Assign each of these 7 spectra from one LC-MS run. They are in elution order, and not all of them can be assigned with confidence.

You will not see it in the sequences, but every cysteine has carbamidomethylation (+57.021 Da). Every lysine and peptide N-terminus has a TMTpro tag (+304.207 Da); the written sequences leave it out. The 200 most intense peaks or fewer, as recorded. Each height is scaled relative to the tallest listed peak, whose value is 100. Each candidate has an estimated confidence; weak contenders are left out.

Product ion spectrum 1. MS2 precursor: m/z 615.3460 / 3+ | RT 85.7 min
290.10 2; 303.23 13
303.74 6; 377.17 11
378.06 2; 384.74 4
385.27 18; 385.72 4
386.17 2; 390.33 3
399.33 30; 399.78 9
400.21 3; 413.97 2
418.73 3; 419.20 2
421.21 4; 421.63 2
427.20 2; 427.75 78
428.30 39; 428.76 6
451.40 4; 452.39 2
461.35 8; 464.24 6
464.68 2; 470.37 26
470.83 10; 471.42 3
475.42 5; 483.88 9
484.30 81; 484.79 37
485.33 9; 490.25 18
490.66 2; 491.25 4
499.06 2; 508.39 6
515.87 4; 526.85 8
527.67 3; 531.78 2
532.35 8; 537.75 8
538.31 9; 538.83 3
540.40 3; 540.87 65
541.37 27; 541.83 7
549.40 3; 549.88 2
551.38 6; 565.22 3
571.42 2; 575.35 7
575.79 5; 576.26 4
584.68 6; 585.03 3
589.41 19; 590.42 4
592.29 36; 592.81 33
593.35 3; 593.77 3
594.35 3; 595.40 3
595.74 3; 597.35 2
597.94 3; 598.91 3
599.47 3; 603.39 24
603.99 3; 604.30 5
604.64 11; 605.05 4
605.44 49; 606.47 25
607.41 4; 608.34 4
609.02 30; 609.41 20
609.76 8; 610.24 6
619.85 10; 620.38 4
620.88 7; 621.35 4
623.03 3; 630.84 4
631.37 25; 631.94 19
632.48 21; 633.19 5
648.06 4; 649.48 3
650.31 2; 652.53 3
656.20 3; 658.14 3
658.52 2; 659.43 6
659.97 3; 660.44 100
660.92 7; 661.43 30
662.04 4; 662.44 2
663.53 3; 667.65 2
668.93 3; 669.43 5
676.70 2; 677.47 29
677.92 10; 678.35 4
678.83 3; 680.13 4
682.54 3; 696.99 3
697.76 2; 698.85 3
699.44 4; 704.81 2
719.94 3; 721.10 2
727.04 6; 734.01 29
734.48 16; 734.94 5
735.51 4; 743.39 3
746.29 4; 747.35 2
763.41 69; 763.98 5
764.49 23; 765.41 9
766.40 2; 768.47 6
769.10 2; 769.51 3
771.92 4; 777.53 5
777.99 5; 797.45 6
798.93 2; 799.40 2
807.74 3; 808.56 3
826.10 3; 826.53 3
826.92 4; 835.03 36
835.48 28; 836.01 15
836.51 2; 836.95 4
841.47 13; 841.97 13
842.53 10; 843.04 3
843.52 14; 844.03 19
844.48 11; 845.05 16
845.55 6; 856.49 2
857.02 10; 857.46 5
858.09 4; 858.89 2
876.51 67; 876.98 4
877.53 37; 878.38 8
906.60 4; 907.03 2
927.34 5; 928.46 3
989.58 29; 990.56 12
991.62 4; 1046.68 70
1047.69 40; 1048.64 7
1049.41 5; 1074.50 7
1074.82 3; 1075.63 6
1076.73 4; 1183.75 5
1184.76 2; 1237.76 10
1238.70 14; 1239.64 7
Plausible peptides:
  GVAGAHGLLCLLSDR via the M+1 peak (99%)
PTMs: only the fixed ones
Residues the ladder does not order: G1-V2, S13-D14
Labelled peaks: 660.44 b5, 484.30 b8^2, 427.75 b7^2, 1046.68 y9, 763.41 y6, 876.51 y7, 540.87 b9^2, 1047.69 y9 isotope, 592.29 y10^2, 835.03 b14^2, 609.02 p-H2O^3, 399.33 b6^2, 989.58 y8, 734.01 b12^2, 677.47 b11^2, 603.39 y5, 589.41 b4, 490.25 y4, 990.56 y8 isotope, 377.17 y3, 532.35 b3, 461.35 b2, 797.45 b6, 1183.75 y10, 590.42 b4 isotope, 1184.76 y10 isotope, 378.06 y3 isotope

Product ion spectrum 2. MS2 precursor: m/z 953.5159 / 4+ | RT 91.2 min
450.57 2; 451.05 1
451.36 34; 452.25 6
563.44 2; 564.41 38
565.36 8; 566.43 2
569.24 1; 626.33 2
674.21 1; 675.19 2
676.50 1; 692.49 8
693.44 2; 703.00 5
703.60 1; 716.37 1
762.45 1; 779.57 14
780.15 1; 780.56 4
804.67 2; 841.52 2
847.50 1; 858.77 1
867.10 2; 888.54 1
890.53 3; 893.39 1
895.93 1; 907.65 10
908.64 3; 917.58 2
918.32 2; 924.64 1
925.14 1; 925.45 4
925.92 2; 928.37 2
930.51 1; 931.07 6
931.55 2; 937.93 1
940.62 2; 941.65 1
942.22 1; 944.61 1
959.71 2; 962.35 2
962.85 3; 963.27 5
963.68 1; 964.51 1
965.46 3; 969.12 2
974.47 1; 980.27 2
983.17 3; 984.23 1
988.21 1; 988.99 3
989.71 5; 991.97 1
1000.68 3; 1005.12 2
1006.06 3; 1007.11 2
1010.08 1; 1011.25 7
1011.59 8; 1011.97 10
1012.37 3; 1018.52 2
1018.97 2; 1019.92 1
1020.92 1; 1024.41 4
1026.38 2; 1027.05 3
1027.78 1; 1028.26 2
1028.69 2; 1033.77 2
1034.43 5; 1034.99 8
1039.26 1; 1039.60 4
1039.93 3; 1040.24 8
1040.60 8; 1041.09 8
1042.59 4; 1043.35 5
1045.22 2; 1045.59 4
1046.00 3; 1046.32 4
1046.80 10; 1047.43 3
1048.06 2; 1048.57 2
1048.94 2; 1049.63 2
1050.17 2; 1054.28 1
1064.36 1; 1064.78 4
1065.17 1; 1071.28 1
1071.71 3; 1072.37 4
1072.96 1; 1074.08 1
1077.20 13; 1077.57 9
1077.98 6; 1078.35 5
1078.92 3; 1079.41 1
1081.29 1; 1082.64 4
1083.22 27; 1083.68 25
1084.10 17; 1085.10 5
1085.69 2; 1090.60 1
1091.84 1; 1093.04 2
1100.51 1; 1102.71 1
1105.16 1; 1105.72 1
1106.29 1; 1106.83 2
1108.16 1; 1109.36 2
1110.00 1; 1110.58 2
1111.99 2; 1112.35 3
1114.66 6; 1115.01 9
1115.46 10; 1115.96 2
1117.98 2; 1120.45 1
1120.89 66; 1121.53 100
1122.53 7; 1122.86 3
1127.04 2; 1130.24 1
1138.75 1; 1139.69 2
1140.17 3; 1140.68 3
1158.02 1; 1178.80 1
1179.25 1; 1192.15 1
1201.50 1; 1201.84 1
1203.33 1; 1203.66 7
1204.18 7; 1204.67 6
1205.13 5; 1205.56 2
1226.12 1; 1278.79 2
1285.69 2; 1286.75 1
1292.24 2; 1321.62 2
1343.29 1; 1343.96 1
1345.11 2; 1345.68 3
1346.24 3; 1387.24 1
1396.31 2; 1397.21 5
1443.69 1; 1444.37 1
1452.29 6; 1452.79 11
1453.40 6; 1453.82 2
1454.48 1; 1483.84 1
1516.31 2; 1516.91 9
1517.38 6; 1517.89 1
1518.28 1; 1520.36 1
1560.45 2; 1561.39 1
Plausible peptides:
  FSLESLGISSLQTSEHGTVQPGETIQSQIK via the M+1 peak (50%)
  FSLESLGISSLQ[Deamidated]TSEHGTVQPGETIQSQIK (20%)
  another sequence or form (30%)
The 1 Da shift has two readings: isotope or deamidation.
Labelled peaks for the first candidate: 1121.53 y7, 564.41 y2, 451.36 y1, 779.57 y4, 907.65 y5, 565.36 y2 isotope, 692.49 y3, 1203.66 b20^2, 1452.29 b25^2, 1039.60 b17^2, 890.53 y5-NH3, 908.64 y5 isotope, 1516.31 b26^2, 1028.69 y16^2, 693.44 y3 isotope

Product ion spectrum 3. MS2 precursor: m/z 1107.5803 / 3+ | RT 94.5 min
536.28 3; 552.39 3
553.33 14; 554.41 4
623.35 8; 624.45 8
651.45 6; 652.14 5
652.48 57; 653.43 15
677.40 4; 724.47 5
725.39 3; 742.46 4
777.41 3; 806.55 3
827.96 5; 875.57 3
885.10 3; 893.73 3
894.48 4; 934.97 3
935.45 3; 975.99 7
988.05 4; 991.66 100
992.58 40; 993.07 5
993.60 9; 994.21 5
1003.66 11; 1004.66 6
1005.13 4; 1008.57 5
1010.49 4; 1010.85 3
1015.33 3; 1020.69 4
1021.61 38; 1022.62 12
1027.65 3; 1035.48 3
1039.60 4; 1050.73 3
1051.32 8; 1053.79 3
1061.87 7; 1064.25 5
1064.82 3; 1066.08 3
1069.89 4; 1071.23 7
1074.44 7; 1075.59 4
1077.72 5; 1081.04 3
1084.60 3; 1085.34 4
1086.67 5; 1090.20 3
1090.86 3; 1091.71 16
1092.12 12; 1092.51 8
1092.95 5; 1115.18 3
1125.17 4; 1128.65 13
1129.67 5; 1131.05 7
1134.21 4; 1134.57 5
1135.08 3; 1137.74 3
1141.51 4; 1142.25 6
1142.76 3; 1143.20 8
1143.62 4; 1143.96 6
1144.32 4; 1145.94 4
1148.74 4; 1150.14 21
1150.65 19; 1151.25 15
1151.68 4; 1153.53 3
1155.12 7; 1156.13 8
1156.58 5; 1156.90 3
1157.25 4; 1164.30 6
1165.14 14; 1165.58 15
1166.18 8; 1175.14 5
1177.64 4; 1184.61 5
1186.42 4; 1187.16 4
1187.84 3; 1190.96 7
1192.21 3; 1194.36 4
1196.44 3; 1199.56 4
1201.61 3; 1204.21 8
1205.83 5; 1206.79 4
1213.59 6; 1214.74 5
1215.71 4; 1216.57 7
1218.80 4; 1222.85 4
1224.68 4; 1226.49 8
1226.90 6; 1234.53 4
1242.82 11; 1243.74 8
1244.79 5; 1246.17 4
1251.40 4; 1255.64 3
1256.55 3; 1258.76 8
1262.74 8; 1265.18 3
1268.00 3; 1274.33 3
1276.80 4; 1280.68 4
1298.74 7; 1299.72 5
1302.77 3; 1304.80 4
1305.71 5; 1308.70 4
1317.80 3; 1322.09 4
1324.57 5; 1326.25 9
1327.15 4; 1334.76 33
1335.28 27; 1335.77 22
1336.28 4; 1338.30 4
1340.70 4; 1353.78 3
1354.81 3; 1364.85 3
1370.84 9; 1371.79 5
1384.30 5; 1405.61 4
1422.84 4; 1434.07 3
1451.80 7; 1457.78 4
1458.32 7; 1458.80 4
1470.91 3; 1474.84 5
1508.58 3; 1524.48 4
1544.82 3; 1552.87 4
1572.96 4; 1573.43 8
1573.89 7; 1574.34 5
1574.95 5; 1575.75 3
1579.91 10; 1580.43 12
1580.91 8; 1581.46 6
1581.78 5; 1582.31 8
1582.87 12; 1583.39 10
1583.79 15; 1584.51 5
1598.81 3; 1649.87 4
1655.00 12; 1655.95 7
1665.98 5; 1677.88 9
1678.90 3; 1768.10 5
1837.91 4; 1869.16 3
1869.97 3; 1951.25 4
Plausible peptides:
  TFVPGSQPGEFTLGNIQNHPGLTSYVVR via the M+1 peak (35%)
  TFVPGSQ[Deamidated]PGEFTLGNIQNHPGLTSYVVR (35%)
  TFVPGSQPGEFTLGNIQN[Deamidated]HPGLTSYVVR (5%)
  another sequence or form (25%)
Labelled peaks for the first candidate: 991.66 y9, 652.48 b3, 992.58 y9 isotope, 1021.61 b7, 1334.76 y25^2, 1150.14 y21^2, 653.43 b3 isotope, 1165.58 b19^2, 553.33 b2, 1128.65 y10, 1655.00 y15, 1022.62 b7 isotope, 1242.82 y11, 1003.66 b7-H2O, 1579.91 y14-H2O, 1370.84 y12, 1243.74 y11 isotope, 1156.13 b19-H2O^2, 1655.95 y15 isotope, 1451.80 b11, 1371.79 y12 isotope, 1665.98 b13, 1129.67 y10 isotope, 1768.10 y16, 724.47 y6, 1552.87 b12, 894.48 y8, 1304.80 b10, 554.41 b2 isotope, 1869.16 y17, 806.55 b5, 1869.97 y17 isotope, 725.39 y6 isotope

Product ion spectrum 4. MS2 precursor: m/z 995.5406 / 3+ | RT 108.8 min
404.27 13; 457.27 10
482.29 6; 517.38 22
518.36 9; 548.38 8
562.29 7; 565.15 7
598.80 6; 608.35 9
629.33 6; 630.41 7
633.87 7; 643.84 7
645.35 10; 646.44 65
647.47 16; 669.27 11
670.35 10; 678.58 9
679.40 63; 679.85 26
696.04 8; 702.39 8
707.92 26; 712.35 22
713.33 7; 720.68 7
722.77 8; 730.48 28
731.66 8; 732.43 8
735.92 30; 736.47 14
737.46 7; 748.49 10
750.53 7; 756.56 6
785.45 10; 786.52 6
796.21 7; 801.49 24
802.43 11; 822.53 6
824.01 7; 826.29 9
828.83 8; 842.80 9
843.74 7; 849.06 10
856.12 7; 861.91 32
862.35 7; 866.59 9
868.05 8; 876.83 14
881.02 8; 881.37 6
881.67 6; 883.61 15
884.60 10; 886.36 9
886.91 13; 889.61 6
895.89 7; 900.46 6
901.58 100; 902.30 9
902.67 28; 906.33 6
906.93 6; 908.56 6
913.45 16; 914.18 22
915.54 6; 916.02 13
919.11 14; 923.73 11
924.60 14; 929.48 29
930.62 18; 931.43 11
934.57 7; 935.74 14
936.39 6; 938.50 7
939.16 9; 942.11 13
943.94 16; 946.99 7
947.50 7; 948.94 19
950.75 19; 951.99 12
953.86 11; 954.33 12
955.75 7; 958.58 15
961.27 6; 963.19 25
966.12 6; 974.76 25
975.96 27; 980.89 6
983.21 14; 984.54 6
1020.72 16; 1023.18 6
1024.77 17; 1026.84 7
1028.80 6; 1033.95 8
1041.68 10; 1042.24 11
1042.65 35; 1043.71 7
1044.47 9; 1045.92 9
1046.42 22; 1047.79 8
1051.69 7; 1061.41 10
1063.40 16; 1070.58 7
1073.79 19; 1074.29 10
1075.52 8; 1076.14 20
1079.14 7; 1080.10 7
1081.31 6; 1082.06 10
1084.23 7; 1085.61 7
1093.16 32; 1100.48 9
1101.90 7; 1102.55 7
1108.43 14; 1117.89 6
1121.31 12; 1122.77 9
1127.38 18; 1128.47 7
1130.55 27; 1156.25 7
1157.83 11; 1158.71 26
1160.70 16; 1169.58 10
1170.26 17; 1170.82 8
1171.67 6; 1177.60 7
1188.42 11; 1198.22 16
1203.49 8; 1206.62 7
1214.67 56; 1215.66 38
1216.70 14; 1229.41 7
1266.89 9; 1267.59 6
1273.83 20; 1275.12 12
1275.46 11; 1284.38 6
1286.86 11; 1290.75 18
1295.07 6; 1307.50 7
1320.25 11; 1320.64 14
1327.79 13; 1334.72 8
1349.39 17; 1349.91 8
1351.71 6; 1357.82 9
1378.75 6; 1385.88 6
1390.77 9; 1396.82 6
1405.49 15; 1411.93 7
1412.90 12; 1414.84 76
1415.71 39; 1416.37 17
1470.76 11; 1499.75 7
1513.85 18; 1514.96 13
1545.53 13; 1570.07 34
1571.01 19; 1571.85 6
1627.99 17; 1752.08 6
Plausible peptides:
  VIEPSAPCQALVSIGDLQATFHGIR via the M+1 peak (99%)
PTMs: only the fixed ones
Residues the ladder does not order: S5-A6, P7-C8, Q9-A10, G15-D16, G23-I24
Labelled peaks: 901.58 b6, 1414.84 y13, 646.44 b3, 679.40 b10^2, 1214.67 y11, 1415.71 y13 isotope, 1215.66 y11 isotope, 1042.65 y9, 1570.07 b12, 929.48 y8, 730.48 y6, 707.92 y13^2, 1158.71 b8, 801.49 y7, 517.38 b2, 1571.01 b12 isotope, 1513.85 y14, 1290.75 y24^2, 930.62 y8 isotope, 647.47 b3 isotope, 1405.49 b24^2, 883.61 b6-H2O, 404.27 b1, 1514.96 y14 isotope, 1327.79 y12, 1121.31 y21^2, 1042.24 y19^2, 1320.25 b22^2, 802.43 y7 isotope, 1470.76 b11, 884.60 b6-H2O isotope, 785.45 b12^2, 1357.82 b10, 518.36 b2 isotope, 731.66 y6 isotope, 1043.71 y9 isotope, 482.29 y4, 629.33 y5

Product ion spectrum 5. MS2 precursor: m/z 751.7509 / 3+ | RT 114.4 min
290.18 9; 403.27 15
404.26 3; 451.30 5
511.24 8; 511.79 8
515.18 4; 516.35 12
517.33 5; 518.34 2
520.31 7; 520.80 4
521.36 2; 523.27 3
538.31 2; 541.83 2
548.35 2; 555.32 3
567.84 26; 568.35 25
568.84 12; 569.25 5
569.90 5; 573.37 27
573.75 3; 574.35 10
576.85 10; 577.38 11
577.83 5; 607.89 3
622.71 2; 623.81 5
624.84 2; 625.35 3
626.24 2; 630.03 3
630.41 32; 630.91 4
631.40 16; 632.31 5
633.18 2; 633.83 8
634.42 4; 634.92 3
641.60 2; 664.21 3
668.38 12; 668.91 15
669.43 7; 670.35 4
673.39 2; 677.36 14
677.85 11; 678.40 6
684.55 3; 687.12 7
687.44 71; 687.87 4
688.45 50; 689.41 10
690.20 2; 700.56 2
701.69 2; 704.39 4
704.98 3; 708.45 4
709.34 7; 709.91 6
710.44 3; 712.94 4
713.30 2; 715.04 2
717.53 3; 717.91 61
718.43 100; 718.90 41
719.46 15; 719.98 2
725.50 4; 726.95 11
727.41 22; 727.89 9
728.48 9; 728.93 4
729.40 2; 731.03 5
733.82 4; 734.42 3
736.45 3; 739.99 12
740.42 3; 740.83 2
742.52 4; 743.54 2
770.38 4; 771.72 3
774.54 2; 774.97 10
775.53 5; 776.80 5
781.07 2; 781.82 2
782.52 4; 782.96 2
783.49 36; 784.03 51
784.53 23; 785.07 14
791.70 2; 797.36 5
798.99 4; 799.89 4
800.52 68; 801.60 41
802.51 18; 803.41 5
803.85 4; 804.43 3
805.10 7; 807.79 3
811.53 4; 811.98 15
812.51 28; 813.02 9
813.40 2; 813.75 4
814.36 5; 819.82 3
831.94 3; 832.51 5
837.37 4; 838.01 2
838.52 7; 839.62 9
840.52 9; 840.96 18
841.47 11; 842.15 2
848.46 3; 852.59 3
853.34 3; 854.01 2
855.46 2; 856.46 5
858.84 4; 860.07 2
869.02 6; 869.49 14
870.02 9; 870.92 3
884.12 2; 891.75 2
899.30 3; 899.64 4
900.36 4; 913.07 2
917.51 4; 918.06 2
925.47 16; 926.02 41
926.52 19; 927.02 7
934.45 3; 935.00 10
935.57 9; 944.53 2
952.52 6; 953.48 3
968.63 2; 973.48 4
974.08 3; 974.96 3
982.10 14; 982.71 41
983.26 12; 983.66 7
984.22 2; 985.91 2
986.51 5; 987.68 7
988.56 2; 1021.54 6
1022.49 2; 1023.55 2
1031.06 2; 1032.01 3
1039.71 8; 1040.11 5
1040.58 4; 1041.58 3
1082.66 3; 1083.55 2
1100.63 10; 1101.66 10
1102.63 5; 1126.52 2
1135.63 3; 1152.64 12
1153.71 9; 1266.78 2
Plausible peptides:
  AFSDLNSINSVLGGGILDR via the M+1 peak (75%)
  AFSDLNSIN[Deamidated]SVLGGGILDR (25%)
The 1 Da shift has two readings: isotope or deamidation.
Labelled peaks for the first candidate: 687.44 y7, 800.52 y8, 717.91 b11-H2O^2, 801.60 y8 isotope, 783.49 b12^2, 630.41 y6, 573.37 y5, 925.47 b16^2, 403.27 y3, 811.98 b13^2, 982.10 b17^2, 677.36 b10^2, 516.35 y4, 1152.64 b8, 668.38 b10-H2O^2, 726.95 b11^2, 1100.63 y11, 1153.71 b8 isotope, 290.18 y2, 840.52 b14^2, 935.57 b6-NH3, 838.52 b5, 952.52 b6, 517.33 y4 isotope, 899.64 y9, 725.50 b4, 953.48 b6 isotope, 404.26 y3 isotope, 1266.78 b9

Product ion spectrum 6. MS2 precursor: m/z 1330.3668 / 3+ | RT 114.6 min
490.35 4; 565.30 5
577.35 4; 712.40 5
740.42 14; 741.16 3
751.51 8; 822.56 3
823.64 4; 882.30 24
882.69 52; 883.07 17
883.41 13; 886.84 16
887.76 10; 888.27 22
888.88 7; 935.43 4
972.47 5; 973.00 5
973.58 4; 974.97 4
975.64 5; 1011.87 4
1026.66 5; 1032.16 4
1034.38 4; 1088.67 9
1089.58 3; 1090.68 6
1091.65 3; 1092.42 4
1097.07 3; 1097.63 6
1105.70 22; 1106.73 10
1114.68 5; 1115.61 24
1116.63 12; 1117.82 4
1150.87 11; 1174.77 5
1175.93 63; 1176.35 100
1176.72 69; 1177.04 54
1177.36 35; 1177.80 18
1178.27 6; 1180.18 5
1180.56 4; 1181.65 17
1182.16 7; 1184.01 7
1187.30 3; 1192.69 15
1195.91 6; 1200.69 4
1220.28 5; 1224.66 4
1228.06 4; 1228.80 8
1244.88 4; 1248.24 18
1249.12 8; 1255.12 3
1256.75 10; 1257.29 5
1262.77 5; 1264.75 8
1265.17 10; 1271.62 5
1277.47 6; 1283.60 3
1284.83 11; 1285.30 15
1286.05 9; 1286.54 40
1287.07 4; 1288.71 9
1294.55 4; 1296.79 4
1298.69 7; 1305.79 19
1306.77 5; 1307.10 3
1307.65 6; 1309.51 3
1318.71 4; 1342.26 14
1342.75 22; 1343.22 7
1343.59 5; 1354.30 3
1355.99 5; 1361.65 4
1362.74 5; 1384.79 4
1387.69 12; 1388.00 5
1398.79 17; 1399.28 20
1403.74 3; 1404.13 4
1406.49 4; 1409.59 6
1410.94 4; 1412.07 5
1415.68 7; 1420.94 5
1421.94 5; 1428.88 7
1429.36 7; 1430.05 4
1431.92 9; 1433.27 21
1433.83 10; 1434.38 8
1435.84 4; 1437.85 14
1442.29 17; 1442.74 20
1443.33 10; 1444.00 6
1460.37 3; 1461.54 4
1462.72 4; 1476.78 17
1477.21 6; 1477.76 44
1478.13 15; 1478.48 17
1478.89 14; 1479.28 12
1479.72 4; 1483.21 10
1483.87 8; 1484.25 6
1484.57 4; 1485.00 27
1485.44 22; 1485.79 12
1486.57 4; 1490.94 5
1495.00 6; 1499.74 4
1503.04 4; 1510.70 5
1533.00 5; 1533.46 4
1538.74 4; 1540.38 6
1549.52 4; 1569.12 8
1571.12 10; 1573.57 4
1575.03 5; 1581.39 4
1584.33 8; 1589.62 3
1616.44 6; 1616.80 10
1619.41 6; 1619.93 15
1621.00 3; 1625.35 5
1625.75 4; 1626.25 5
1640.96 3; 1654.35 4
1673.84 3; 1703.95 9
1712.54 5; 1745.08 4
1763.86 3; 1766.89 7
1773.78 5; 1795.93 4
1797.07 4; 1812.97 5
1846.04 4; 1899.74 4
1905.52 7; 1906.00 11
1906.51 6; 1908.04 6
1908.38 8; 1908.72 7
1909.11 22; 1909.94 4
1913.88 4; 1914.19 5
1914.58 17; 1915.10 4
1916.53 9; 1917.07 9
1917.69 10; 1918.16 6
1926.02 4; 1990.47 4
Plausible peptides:
  ANSYPYDFVDCSAIDKLDLSPWASVKN via the M+1 peak (80%)
  AN[Deamidated]SYPYDFVDCSAIDKLDLSPWASVKN (10%)
The 1 Da shift has two readings: isotope or deamidation.
Labelled peaks for the first candidate: 1176.35 y16^2, 1115.61 b7, 1105.70 y7, 1433.27 b20-H2O^2, 1305.79 y9, 1476.78 b10, 1398.79 b19^2, 1442.29 b20^2, 1192.69 y8, 740.42 b4, 1342.26 b18^2, 1116.63 b7 isotope, 1284.83 b17^2, 1256.75 y17^2, 1106.73 y7 isotope, 1088.67 y7-NH3 or y14-H2O^2, 1288.71 y9-NH3, 751.51 y4, 1908.04 b14, 1420.94 y10, 1262.77 b8, 1306.77 y9 isotope, 1421.94 y10 isotope, 1361.65 b9, 577.35 b3, 490.35 b2, 822.56 y5

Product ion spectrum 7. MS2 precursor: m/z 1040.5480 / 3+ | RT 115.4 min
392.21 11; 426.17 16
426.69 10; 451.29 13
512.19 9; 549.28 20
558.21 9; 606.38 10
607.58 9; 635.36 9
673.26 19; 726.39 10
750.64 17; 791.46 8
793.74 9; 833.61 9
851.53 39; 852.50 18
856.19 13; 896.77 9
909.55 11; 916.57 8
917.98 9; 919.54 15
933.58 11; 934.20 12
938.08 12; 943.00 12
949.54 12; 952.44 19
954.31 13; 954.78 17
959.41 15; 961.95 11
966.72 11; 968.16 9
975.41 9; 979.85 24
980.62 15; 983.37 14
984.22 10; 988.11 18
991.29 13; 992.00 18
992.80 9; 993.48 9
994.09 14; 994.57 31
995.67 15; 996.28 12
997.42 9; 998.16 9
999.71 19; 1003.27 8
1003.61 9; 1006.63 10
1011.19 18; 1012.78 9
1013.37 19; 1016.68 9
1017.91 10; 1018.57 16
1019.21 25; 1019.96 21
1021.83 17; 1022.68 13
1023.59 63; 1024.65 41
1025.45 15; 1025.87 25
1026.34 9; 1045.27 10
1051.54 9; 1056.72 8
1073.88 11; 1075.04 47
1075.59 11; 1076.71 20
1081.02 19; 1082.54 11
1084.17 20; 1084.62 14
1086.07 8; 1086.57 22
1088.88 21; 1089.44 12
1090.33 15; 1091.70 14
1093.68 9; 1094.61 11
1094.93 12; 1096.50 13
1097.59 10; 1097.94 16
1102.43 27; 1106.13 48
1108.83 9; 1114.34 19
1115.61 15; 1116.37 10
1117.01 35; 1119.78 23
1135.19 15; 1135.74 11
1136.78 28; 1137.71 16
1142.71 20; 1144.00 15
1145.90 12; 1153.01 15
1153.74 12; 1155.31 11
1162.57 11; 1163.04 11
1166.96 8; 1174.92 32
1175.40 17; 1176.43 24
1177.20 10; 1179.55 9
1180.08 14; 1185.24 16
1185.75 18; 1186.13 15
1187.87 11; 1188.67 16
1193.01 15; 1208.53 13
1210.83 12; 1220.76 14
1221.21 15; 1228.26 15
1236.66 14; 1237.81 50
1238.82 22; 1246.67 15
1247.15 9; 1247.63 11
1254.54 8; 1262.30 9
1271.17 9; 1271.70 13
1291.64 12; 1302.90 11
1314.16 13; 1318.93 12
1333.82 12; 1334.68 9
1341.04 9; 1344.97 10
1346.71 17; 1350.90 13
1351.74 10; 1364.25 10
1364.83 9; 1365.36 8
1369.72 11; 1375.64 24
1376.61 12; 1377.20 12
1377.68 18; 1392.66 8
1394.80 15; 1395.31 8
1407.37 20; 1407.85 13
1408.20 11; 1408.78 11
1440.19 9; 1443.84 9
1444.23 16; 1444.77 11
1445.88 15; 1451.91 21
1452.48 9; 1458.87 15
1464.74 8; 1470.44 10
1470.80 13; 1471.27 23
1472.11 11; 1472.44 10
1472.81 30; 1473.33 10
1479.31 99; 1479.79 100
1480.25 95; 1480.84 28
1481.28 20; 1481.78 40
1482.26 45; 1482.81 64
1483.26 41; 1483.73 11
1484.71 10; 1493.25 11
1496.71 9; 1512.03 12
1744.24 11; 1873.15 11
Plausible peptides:
  SWTATTYMEYETLTLGDMIKR via the M+1 peak (99%)
PTMs: only the fixed ones
Residues the ladder does not order: T3-A4, Y10-E11, G16-K20
Labelled peaks: 1023.59 y6, 1237.81 y8, 1075.04 y15-H2O^2, 1024.65 y6 isotope, 851.53 y4 or b5, 1472.81 b20^2, 1136.78 y7, 1375.64 b9, 1238.82 y8 isotope, 1451.91 y10, 1084.17 y15^2, 952.44 b6, 992.00 b14^2, 1185.24 y17^2, 1137.71 y7 isotope, 1246.67 b8, 1115.61 b7, 1220.76 y18^2 or y8-NH3, 1350.90 y9, 1333.82 y9-NH3, 949.54 y5-NH3, 1376.61 b9 isotope, 392.21 b1, 1364.25 y20^2, 1006.63 y6-NH3, 1351.74 y9 isotope, 1271.17 y19^2, 1334.68 y9-NH3 isotope

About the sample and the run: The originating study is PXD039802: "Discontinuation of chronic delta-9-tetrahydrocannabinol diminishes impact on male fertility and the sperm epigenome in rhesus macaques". Organism: Macaca mulatta. Adult male rhesus macaques consumed daily THC edibles with stepwise dose increases, then stopped THC; each animal served as its own control. Seminal fluid was sampled before THC, at moderate and heavy THC doses, and after discontinuation, and compared by TMT quantitative proteomics. The enzyme used for digestion was trypsin. The experiment used Orbitrap Fusion as its mass spectrometer. The fragment scans are low resolution (about ±0.5 m/z).